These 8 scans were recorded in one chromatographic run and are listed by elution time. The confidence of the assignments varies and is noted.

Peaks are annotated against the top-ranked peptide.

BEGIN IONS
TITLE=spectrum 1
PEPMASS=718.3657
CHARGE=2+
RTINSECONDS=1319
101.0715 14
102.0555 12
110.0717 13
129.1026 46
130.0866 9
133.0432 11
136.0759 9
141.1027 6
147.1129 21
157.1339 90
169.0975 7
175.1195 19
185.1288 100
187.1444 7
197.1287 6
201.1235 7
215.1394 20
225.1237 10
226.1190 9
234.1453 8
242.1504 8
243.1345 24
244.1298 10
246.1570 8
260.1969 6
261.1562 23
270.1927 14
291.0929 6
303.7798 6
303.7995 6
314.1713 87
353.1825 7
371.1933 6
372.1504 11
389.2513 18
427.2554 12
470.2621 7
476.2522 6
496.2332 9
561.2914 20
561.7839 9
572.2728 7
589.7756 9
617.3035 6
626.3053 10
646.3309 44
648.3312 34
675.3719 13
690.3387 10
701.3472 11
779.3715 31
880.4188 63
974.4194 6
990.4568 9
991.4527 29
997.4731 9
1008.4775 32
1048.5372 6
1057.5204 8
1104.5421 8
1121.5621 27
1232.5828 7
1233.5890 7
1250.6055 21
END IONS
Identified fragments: 101.0715 is immonium Q, 102.0555 is immonium E, 129.1026 is y1-H2O, 130.0866 is y1-NH3, 147.1129 is y1, 157.1339 is a2, 185.1288 is b2, 215.1394 is int. LE-CO, 225.1237 is int. LE-H2O, 242.1504 is int. LQ, 243.1345 is int. LE, 244.1298 is y2-NH3, 261.1562 is y2, 314.1713 is b3, 353.1825 is int. ELQ-H2O, 371.1933 is int. ELQ, 389.2513 is y3, 427.2554 is b4, 496.2332 is y9-NH3++, 648.3312 is y6, 779.3715 is y7, 880.4188 is y8, 991.4527 is y9-NH3, 1008.4775 is y9, 1104.5421 is y10-NH3, 1121.5621 is y10, 1233.5890 is y11-NH3, 1250.6055 is y11
Interpretation: ALELQTMSGDKNK at M+1 (confidence 90%)
Measured neutral mass: 1434.717 Da (M+1 peak)

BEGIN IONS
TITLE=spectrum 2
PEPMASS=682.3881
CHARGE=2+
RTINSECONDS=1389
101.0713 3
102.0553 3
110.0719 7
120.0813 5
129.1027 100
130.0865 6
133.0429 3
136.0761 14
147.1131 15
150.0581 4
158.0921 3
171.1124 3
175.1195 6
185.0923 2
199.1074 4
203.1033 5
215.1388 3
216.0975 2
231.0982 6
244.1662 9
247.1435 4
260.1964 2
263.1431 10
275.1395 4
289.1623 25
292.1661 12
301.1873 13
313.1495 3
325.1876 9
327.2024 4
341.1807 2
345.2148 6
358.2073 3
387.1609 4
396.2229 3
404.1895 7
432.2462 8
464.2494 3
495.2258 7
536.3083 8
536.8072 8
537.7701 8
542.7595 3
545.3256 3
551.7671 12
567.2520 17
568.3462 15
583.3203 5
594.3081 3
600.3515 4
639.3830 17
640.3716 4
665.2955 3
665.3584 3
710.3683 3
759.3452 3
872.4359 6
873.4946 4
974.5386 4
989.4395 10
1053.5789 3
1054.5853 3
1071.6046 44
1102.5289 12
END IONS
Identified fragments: 129.1027 is y1-H2O, 130.0865 is y1-NH3, 136.0761 is immonium Y, 147.1131 is y1, 275.1395 is b2-NH3, 292.1661 is b2, 313.1495 is int. PTN, 327.2024 is y3-H2O, 345.2148 is y3, 432.2462 is y4, 536.3083 is y10++, 536.8072 is y10++ 13C, 545.3256 is y5, 600.3515 is y11++, 640.3716 is int. PTNTLL, 873.4946 is y8, 974.5386 is y9, 1053.5789 is y10-H2O, 1054.5853 is y10-NH3, 1071.6046 is y10
Interpretation: YKPTNTLLSPTK at M+1 (confidence 99%)
Measured neutral mass: 1362.762 Da (M+1 peak)

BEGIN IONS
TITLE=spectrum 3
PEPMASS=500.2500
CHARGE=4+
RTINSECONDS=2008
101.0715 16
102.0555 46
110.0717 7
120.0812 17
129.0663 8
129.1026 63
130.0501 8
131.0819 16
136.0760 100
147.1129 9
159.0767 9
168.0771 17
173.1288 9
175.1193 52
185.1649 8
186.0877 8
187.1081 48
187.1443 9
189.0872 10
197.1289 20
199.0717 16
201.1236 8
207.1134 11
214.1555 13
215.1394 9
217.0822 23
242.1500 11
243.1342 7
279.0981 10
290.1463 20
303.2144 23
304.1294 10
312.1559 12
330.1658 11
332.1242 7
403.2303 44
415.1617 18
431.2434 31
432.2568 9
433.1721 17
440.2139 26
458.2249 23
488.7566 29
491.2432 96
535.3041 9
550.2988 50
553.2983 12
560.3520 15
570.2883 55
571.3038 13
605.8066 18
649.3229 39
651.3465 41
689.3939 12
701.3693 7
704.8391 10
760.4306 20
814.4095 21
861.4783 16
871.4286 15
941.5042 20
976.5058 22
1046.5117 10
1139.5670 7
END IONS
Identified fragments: 101.0715 is a1, 102.0555 is immonium E, 131.0819 is int. SA-CO, 136.0760 is immonium Y, 159.0767 is int. SA, 173.1288 is int. IS-CO, 175.1193 is y1, 189.0872 is int. SE-CO, 199.0717 is int. SE-H2O, 201.1236 is int. IS, 214.1555 is a2, 215.1394 is int. EL-CO, 217.0822 is int. SE, 242.1500 is b2, 243.1342 is int. EL, 279.0981 is int. YD, 303.2144 is y2, 312.1559 is b3-NH3, 330.1658 is int. ISE, 431.2434 is y7++, 432.2568 is y3, 440.2139 is b4-H2O, 458.2249 is b4, 488.7566 is y8++, 553.2983 is b5-H2O, 560.3520 is y4, 570.2883 is y9++, 571.3038 is b5, 605.8066 is y10++, 649.3229 is y11++, 689.3939 is y5, 704.8391 is y12-H2O++, 760.4306 is y6, 861.4783 is y7, 976.5058 is y8, 1139.5670 is y9
Interpretation: QISELESAYDTAEKEKR at M+1 (confidence 90%)
Measured neutral mass: 1996.971 Da (M+1 peak)

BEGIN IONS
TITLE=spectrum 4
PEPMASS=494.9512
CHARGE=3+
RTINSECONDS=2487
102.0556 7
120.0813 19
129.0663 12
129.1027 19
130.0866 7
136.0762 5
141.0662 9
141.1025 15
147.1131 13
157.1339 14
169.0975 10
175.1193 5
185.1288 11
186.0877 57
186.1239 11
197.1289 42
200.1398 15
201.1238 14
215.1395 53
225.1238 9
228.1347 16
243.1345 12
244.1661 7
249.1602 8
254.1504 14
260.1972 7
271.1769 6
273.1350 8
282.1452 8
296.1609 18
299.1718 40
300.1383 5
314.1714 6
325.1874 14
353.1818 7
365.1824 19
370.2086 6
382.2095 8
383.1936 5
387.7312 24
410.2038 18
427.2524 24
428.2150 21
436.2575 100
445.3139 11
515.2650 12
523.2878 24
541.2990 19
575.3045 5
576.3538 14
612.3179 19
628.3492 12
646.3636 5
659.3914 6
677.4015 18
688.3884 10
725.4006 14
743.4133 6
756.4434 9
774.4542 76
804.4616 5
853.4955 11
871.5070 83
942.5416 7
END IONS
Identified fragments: 102.0556 is a1, 129.1027 is y1-H2O, 130.0866 is y1-NH3, 141.1025 is int. AP-CO, 147.1131 is y1, 157.1339 is int. IA-CO, 169.0975 is int. AP, 185.1288 is int. IA, 186.0877 is int. AN, 200.1398 is int. NL-CO, 215.1395 is a2, 225.1238 is b2-H2O, 228.1347 is int. NL, 243.1345 is b2, 260.1972 is y2, 296.1609 is b3-H2O, 299.1718 is int. IAN, 314.1714 is b3, 370.2086 is int. ANLA, 387.7312 is y6++, 410.2038 is b4-H2O, 427.2524 is y7-H2O++, 428.2150 is b4, 436.2575 is y7++, 445.3139 is y3, 515.2650 is int. PTMK[+57.0215], 523.2878 is b5-H2O, 541.2990 is b5, 576.3538 is y4, 612.3179 is int. PPTMK[+57.0215], 628.3492 is int. PTMK[+57.0215]I, 659.3914 is y5-H2O, 677.4015 is y5, 725.4006 is int. PPTMK[+57.0215]I, 756.4434 is y6-H2O, 774.4542 is y6, 853.4955 is y7-H2O, 871.5070 is y7, 942.5416 is y8
Interpretation: EIANLAPPTMK[+57.0215]IK (confidence 90%)
Error: +2.8 ppm
Measured neutral mass: 1481.832 Da

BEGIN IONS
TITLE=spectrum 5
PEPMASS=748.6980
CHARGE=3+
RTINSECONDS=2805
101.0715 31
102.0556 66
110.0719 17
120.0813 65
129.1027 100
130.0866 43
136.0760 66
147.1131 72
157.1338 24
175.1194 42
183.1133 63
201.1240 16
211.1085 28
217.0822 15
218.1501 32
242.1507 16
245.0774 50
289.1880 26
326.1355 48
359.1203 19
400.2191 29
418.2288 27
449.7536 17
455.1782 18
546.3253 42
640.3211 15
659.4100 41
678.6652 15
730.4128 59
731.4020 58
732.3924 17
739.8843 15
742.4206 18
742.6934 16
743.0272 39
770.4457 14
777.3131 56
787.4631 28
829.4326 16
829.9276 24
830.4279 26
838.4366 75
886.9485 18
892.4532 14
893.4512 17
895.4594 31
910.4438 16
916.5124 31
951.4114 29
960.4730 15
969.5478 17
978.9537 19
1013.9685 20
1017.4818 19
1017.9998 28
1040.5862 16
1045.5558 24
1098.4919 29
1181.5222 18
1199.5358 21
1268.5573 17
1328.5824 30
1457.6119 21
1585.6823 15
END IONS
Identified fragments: 101.0715 is immonium Q, 102.0556 is immonium E, 120.0813 is immonium F, 129.1027 is y1-H2O, 130.0866 is y1-NH3, 136.0760 is immonium Y, 147.1131 is y1, 201.1240 is a2, 211.1085 is b2-H2O, 326.1355 is b3, 449.7536 is y8-H2O++, 640.3211 is y16+++, 659.4100 is y6, 742.6934 is parent-H2O+++, 743.0272 is parent-NH3+++, 770.4457 is y7-H2O, 916.5124 is y8, 951.4114 is b8, 1045.5558 is y9, 1098.4919 is b9, 1181.5222 is b10-H2O, 1199.5358 is b10, 1328.5824 is b11, 1585.6823 is b13
Interpretation: DLN[-17.0265]YSDFLFTEQERGVSIK (confidence 40%); or something else (confidence 60%)
Measured neutral mass: 2243.072 Da

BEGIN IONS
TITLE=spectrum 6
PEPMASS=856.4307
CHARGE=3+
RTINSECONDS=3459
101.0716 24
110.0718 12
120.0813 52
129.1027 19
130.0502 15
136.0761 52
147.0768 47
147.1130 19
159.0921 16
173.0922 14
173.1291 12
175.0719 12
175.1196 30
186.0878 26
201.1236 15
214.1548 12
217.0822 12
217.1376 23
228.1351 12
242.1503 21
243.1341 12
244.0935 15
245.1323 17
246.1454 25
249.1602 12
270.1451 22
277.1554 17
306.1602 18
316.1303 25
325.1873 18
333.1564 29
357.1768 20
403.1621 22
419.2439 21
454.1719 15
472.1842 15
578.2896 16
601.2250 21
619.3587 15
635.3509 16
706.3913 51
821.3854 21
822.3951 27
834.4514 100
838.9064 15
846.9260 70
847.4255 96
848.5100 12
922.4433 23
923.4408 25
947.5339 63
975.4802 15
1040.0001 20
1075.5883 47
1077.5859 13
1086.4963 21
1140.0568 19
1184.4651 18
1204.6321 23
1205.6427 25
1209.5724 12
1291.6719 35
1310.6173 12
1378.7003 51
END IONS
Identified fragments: none
Interpretation: no reliable match
Measured neutral mass: 2566.270 Da

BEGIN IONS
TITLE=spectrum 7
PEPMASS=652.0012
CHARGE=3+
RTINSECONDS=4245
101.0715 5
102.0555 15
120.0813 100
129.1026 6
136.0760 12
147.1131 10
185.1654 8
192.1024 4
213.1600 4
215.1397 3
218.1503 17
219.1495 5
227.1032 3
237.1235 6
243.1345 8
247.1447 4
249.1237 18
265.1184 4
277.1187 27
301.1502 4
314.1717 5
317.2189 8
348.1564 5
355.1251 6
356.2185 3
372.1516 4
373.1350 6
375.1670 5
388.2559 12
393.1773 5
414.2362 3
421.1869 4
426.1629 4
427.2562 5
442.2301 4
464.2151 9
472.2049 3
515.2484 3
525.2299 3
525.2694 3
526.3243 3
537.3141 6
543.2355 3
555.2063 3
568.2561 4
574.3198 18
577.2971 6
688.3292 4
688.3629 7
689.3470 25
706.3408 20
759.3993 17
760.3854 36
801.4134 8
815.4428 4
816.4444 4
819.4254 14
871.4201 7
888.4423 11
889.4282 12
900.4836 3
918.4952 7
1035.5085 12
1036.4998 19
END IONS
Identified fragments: 101.0715 is immonium Q, 102.0555 is immonium E, 120.0813 is immonium F, 129.1026 is y1-H2O, 136.0760 is immonium Y, 147.1131 is y1, 185.1654 is int. LV-CO, 213.1600 is int. LV, 215.1397 is int. LE-CO, 218.1503 is y2, 219.1495 is int. VF-CO, 237.1235 is a2, 243.1345 is int. LE, 247.1447 is int. VF, 249.1237 is int. FE-CO, 265.1184 is b2, 277.1187 is int. FE, 301.1502 is int. TQA, 314.1717 is int. ALE, 317.2189 is y3, 348.1564 is int. FEA, 356.2185 is int. LEL, 373.1350 is int. EAN[+0.9840]G, 375.1670 is b3-H2O, 388.2559 is y4, 393.1773 is b3, 414.2362 is int. TQAL, 427.2562 is int. ALEL, 442.2301 is int. QALE, 464.2151 is b4, 574.3198 is y6, 577.2971 is b5, 688.3292 is b6-H2O, 689.3470 is y7, 706.3408 is b6, 760.3854 is y8, 801.4134 is b7-H2O, 819.4254 is b7, 871.4201 is y9-H2O, 889.4282 is y9, 900.4836 is b8-H2O, 918.4952 is b8, 1036.4998 is y10
Interpretation: YTQALELVFEAN[+0.9840]GEAVAK (confidence 95%)
Error: +4.4 ppm
Measured neutral mass: 1952.982 Da

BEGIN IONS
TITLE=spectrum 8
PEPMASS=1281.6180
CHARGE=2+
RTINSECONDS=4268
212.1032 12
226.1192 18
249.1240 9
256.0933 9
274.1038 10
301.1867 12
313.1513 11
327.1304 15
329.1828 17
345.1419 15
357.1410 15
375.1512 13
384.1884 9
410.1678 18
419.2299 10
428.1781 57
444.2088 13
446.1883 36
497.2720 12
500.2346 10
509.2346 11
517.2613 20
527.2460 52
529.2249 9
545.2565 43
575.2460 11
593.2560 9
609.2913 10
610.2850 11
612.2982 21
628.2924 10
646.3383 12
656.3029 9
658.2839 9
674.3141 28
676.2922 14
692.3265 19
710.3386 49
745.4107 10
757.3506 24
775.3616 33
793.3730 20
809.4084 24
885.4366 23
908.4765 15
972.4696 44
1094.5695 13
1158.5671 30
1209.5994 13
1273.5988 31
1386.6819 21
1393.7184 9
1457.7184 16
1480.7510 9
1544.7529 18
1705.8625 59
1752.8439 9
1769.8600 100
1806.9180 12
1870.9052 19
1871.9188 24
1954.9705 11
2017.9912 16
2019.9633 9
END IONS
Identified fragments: 256.0933 is b3-H2O, 274.1038 is b3, 313.1513 is int. PQS, 329.1828 is int. GTAV, 345.1419 is int. DGTA, 357.1410 is b4-H2O, 375.1512 is b4, 384.1884 is int. PQSA, 419.2299 is int. TAVF, 428.1781 is b5-H2O, 446.1883 is b5, 497.2720 is int. PQSAI, 517.2613 is a6, 527.2460 is b6-H2O, 545.2565 is b6, 612.2982 is int. PQSAID, 674.3141 is b7-H2O, 692.3265 is b7, 775.3616 is b8-H2O, 793.3730 is b8
Interpretation: TDGTAVFTPQSAIDSVYVTMDDVK at M+2 (confidence 90%)
Measured neutral mass: 2561.221 Da (M+2 peak)

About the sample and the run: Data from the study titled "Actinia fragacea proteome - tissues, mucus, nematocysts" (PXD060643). Sample: Actinia fragacea. Recorded for this sample: extract: SDT buffer protein extract, trypsin digest. Proteins were cut into peptides with trypsin. Spectra were recorded on Q Exactive HF using HCD fragmentation.